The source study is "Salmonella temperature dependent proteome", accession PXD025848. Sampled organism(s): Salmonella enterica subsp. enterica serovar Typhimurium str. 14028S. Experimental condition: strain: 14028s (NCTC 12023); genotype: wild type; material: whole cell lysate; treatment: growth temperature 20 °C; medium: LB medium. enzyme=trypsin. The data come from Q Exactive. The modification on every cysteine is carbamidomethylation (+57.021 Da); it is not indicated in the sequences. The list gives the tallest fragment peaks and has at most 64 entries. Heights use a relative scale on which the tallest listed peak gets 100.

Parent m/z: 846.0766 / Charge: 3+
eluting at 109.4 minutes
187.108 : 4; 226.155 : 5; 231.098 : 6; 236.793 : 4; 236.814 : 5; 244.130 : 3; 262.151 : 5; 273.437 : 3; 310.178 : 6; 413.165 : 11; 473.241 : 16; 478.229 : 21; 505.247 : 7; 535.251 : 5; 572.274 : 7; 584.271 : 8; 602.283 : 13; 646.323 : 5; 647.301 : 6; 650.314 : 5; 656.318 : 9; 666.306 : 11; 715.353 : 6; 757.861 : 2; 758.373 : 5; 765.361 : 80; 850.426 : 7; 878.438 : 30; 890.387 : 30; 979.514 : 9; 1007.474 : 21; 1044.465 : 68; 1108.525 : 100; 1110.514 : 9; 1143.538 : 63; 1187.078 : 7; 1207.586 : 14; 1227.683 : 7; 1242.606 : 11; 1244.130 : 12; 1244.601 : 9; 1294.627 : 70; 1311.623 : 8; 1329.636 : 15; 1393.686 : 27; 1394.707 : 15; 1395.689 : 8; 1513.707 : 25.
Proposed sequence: KDYAPAEDPGVVSVTEIYEYYK (very strong, 99%)
Modifications: none | Elemental formula: C117H170N24O39 | Precursor mass error: +0.9 ppm | Cleavages seen: 14 of 21 | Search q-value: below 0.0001 | Observed mass: 2535.208 Da | Stretches of unproven order: K1-D2, Y3-A4, P5-A6, E7-D8, P9-G10, I17-Y18, Y21-K22
Annotated peaks:
187.108 VS internal
231.098 TE internal
244.130 b2
310.178 y2
413.165 PAED internal
473.241 y3
478.229 b4
572.274 b11²⁺
584.271 y4-H2O
602.283 y4
646.323 b6
656.318 b13-H2O²⁺
878.438 y6
890.387 b8
1007.474 y7
1044.465 b10
1108.525 y8
1143.538 b11
1207.586 y9
1242.606 b12
1294.627 y10
1311.623 b13-H2O
1329.636 b13
1393.686 y11